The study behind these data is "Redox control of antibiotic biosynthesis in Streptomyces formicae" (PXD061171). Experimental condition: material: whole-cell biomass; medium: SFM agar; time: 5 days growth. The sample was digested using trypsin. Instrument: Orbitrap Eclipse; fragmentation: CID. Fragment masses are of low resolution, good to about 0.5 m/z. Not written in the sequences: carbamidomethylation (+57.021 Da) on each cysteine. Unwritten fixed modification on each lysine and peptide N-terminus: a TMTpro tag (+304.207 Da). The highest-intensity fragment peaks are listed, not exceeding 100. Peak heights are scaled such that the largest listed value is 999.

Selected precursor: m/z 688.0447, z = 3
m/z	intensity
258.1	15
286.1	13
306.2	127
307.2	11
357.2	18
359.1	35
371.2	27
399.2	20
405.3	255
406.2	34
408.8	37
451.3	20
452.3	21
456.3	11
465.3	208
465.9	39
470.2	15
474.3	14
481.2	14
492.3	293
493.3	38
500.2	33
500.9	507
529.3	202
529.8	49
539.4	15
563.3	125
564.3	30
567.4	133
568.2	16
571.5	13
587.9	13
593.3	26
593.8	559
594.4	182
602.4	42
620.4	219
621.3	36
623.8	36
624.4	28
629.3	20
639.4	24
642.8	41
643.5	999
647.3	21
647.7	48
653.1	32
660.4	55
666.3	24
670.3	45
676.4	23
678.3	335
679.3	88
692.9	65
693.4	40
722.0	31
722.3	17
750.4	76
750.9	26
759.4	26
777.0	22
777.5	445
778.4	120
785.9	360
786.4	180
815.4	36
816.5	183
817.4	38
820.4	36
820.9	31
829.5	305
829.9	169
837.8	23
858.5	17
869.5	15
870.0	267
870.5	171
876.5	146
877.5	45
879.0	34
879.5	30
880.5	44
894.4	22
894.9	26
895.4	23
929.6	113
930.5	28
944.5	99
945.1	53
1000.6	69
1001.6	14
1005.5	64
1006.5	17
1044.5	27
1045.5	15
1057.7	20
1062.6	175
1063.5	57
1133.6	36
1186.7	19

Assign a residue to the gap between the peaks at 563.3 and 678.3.
The gap equals 115.0 and corresponds to aspartate (D), which has a residue mass of 115.0.

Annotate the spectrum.
306.2 is y2+ | 405.3 is y3+ | 492.3 is y4+ | 563.3 is y5+ | 678.3 is y6+ | 777.5 is y7+ | 876.5 is y8+ | 1005.5 is y9+ | 1062.6 is y10+ | 1133.6 is y11+ | 567.4 is y11++ | 623.8 is y12++ | 722.0 is y14++ | 620.4 is b3+ | 816.5 is b5+ | 929.6 is b6+ | 465.3 is b6++ | 1000.6 is b7+ | 500.9 is b7++ | 529.3 is b8++ | 593.8 is b9++ | 643.5 is b10++ | 692.9 is b11++ | 785.9 is b13++ | 829.5 is b14++ | 944.5 is b16++ | 660.4 is y6-H2O+ | 759.4 is y7-H2O+ | 1044.5 is y10-H2O+ | 602.4 is b3-H2O+ | 870.0 is b15-H2O++ | 564.3 is y5+ isotope | 621.3 is b3+ isotope | 679.3 is y6+ isotope | 778.4 is y7+ isotope | 817.4 is b5+ isotope | 877.5 is y8+ isotope | 930.5 is b6+ isotope | 1001.6 is b7+ isotope | 1006.5 is y9+ isotope | 1045.5 is y10-H2O+ isotope | 1063.5 is y10+ isotope

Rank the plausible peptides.
ESVPVLAGEVVDASVMR
Conf.: near certain

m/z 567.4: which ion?
That peak, m/z 567.4, is y11++: the last 11 residues (AGEVVDASVMR), charge 2+.

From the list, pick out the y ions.
y2, y3, y4, y5, y6, y7, y8, y9, y10, y11, y12 and y14.

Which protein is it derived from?
Isocitrate dehydrogenase [NADP] (KY5_1371c, A0A291Q3V9), residues 212 to 228.

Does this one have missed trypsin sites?
Count: 0.